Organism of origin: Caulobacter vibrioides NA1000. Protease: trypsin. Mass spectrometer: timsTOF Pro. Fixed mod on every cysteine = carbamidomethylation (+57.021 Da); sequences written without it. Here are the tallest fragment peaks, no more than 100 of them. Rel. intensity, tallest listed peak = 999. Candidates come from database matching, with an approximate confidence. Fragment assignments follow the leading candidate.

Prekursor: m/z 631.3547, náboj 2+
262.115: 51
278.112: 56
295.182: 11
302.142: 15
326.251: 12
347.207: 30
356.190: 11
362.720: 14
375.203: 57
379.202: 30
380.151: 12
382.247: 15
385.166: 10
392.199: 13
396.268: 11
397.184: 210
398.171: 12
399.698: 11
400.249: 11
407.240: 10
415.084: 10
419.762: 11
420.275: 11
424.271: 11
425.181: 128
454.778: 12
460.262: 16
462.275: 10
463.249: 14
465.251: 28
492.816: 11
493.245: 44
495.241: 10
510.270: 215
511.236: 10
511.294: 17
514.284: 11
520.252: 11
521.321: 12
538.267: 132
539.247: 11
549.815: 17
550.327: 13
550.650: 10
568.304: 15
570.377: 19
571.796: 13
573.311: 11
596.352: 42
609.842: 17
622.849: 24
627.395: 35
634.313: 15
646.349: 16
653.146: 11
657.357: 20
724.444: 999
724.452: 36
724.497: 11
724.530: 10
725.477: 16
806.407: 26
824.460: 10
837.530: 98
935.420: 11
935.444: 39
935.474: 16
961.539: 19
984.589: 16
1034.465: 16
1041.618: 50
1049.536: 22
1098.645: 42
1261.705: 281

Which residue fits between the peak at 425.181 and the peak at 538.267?
Between the peaks lies a gap of 113.086, matching leucine or isoleucine (L/I), for which the residue mass is 113.084.

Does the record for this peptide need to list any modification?
No, there is none to report.

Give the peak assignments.
m/z 570.38: y5
m/z 627.40: y6 +G
m/z 724.44: y7 +P
m/z 362.72: y7(2+)
m/z 837.53: y8 +L
m/z 984.59: y9 +F
m/z 1041.62: y10 +G
m/z 521.32: y10(2+)
m/z 1098.65: y11 +G
m/z 549.82: y11(2+)
m/z 278.11: b3 +YGG
m/z 425.18: b4 +F
m/z 538.27: b5 +L
m/z 961.54: b9
m/z 520.25: b5-18
m/z 397.18: a4
m/z 510.27: a5
m/z 622.85: precursor-17(2+)
m/z 1261.71: precursor
m/z 375.20: internal GGFL

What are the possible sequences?
YGGFLPGIRPGK
Estimated confidence: almost certain, 99%

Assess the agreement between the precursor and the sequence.
Using the theoretical m/z of 631.3562, one obtains an error of -2.4 ppm.

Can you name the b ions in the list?
b3, b4, b5 and b9.